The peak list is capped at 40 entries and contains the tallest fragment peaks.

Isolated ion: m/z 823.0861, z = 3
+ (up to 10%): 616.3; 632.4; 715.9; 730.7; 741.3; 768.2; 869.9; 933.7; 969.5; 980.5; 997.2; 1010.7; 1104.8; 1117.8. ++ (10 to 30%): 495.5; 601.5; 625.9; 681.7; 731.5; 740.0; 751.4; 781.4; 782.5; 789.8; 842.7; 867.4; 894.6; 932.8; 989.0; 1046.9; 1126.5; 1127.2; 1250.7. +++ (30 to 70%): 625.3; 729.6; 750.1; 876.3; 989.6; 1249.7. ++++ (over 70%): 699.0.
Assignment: TNC(+57.02)DLLHDHGEADFLKSILIR
Confidence in the match: 99%
Next best: -
Mods: carbamidomethylation on C3
Molecular formula: C107H171N31O34S
Monoisotopic mass: 2466.2325 Da
Matched intensity: 48%
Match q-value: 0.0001
Protein match: Albumin (ALB, P19121)
Precursor neutral mass: 2466.236 Da
Assignments:
- 750.1: y13²⁺
- 989.6: y8
- 876.3: y15²⁺
- 729.6: y6
- 1046.9: y18²⁺
- 601.5: y5
- 932.8: y16²⁺
- 740.0: b13²⁺
- 989.0: y17²⁺
- 1126.5: y19²⁺
- 789.8: y20³⁺
- 681.7: y12²⁺
- 842.7: y7
- 495.5: y8²⁺
- 730.7: y6 isotope
- 869.9: b15²⁺
- 1104.8: y9
- 1117.8: y19-H2O²⁺
- 969.5: b8

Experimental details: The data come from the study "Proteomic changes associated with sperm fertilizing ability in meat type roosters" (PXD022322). The sample was prepared from Gallus gallus. Recorded for this sample: material: spermatozoa. Protease: trypsin. Data were collected on LTQ Orbitrap Velos. Fragment tolerance: 0.5 m/z.